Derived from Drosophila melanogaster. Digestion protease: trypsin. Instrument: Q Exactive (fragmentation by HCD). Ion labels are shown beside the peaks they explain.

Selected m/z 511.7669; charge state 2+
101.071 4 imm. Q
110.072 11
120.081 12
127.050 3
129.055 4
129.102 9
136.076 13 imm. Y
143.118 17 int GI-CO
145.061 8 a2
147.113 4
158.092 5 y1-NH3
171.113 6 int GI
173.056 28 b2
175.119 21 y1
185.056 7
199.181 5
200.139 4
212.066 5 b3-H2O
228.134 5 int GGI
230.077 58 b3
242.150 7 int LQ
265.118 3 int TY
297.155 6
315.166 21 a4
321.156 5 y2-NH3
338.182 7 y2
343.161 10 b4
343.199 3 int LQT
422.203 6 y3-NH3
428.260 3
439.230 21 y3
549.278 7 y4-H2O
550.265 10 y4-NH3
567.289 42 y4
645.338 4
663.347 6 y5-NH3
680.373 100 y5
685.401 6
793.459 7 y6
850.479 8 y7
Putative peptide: DGGILQTYR [99%]
Modified residues: none; Calculated mass: 1021.5193 Da; Share of listed intensity explained: 85%; Bond coverage: 7 of 8; Measured neutral mass: 1021.519 Da; Order taken from the database: D1-G2